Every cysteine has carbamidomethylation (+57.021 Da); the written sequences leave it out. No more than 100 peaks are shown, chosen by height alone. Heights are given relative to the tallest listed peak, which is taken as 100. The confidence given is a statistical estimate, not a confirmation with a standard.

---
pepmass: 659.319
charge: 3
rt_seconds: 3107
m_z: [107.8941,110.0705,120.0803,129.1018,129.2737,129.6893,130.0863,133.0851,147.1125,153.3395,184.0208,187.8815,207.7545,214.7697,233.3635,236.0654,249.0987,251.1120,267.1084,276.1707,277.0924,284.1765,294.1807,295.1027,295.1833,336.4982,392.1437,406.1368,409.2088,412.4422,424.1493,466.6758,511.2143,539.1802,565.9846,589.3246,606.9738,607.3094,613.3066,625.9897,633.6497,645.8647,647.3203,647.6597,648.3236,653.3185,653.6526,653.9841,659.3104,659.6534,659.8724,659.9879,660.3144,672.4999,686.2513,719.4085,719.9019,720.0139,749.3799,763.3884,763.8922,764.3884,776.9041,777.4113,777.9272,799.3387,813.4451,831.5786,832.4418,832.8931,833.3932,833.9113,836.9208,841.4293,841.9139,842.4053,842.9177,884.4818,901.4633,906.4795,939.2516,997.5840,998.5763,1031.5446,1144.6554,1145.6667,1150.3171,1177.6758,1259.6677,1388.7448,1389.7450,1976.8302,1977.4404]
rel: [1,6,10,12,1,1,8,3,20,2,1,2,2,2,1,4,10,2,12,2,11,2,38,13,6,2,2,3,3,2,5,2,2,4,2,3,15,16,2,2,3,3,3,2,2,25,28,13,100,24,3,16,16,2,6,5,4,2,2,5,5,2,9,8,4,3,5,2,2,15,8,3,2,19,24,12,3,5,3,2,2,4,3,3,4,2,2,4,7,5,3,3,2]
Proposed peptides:
#1 (ac)-DHEDFLASLARAQADFK (near certain)
PTMs: acetylation on the N-terminus
Chemical formula: C87H130N24O29
Calculated mass: 1974.9436 Da
Protein match: Spectrin alpha chain, erythrocytic 1 (SPTA1, P02549)
Species: Homo sapiens
Measured neutral mass: 1974.935 Da
Order taken from the database: A7-L9, A10-A14
Assignments: 147.11 -> y1 | 294.18 -> y2 | 409.21 -> y3 | 906.48 -> y8 | 589.32 -> y11^2 | 645.86 -> y12^2 | 719.41 -> y13^2 | 776.90 -> y14^2 | 841.43 -> y15^2 | 606.97 -> y16^3 | 295.10 -> b2 | 424.15 -> b3 | 539.18 -> b4 | 686.25 -> b5 | 799.34 -> b6 | 129.10 -> y1-H2O | 130.09 -> y1-NH3 | 276.17 -> y2-H2O | 832.44 -> y15-H2O^2 | 901.46 -> y16-NH3^2 | 277.09 -> b2-H2O | 406.14 -> b3-H2O | 832.89 -> b15-H2O^2 | 267.11 -> a2 | 653.32 -> p-H2O^3 | 392.14 -> internal-EDF | 110.07 -> imm H | 120.08 -> imm F | 295.18 -> y2 isotope | 607.31 -> y16^3 isotope | 653.65 -> p-H2O^3 isotope | 653.98 -> p-H2O^3 2nd isotope | 777.41 -> y14^2 isotope | 833.39 -> b15-H2O^2 isotope

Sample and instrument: Sample organism: Homo sapiens. The proteins underwent trypsin digestion. Fragmentation type: HCD.